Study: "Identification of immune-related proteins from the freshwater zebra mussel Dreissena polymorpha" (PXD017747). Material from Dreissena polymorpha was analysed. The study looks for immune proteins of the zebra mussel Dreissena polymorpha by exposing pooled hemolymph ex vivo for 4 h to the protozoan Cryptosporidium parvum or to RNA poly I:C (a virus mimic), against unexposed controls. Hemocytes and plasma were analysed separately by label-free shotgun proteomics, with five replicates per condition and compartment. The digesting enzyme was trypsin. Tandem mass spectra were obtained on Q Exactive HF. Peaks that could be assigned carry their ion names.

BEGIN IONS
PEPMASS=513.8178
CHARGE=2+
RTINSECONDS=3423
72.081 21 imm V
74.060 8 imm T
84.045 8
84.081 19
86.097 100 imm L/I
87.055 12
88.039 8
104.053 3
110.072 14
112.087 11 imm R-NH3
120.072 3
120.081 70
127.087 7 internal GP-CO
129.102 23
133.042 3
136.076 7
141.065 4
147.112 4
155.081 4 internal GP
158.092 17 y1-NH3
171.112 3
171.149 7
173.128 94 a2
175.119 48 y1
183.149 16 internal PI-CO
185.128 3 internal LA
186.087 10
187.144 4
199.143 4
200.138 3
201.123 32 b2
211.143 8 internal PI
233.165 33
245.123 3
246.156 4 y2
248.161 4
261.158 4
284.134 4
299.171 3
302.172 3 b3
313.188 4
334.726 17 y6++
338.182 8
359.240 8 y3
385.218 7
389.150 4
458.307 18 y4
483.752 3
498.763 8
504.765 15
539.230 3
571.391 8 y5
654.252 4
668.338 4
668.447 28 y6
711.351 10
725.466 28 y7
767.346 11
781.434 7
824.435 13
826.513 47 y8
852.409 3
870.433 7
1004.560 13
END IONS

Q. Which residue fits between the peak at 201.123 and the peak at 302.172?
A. The observed gap, 101.049, agrees with the residue mass of threonine (T), 101.048.

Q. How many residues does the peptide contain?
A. 10 residues.

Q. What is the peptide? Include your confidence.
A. SLTGPIVLAR, probability 0.99

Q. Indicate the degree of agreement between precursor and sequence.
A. A theoretical m/z of 513.8189 puts the error at -2.2 ppm.